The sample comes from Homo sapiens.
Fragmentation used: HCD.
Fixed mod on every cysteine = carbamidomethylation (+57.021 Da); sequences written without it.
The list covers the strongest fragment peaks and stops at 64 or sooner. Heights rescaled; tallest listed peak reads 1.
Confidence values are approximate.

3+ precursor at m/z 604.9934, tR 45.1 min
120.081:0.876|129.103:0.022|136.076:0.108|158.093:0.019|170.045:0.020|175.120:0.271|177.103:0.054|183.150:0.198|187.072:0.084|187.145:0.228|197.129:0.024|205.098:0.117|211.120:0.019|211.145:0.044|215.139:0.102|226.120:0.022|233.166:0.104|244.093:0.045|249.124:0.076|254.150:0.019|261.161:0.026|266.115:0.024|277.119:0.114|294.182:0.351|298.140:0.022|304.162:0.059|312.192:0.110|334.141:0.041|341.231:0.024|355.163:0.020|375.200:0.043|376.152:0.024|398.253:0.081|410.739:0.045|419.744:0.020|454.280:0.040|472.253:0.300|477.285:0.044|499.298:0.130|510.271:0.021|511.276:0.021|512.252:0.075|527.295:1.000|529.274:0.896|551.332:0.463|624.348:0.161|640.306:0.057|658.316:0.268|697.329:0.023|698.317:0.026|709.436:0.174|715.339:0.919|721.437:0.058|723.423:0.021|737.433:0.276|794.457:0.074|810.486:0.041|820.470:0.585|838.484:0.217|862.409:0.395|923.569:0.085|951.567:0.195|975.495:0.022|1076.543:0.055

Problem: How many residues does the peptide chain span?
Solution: 17 residues in total.

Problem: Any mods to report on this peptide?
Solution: No, nothing to report.

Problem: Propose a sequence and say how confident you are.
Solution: RALGEPITLFGEGPAER (99%)

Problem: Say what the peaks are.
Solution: y1 (175.120) | y2 (304.162) | y3 (375.200) | y4 (472.253) | y5 (529.274) | y6 (658.316) | y7 (715.339) | y8 (862.409) | y9 (975.495) | y10 (1076.543) | b3 (341.231) | b4 (398.253) | b5 (527.295) | b6 (624.348) | b7 (737.433) | b8 (838.484) | b8++ (419.744) | b9 (951.567) | y1-NH3 (158.093) | y5-NH3 (512.252) | y6-H2O (640.306) | y7-H2O (697.329) | y7-NH3 (698.317) | b2-NH3 (211.120) | b5-NH3 (510.271) | b8-H2O (820.470) | b8-H2O++ (410.739) | a5 (499.298) | a7 (709.436) | a8 (810.486) | a9 (923.569) | int. FG-CO (177.103) | int. PI-CO (183.150) | int. GE (187.072) | int. IT-CO (187.145) | int. IT-H2O (197.129) | int. FG (205.098) | int. PI (211.145) | int. IT (215.139) | int. GPA (226.120) | int. LF-CO (233.166) | int. GEG (244.093) | int. LF (261.161) | int. PIT-H2O (294.182) | int. PAE (298.140) | int. PIT (312.192) | int. FGE (334.141) | int. EGPA (355.163) | immonium F (120.081)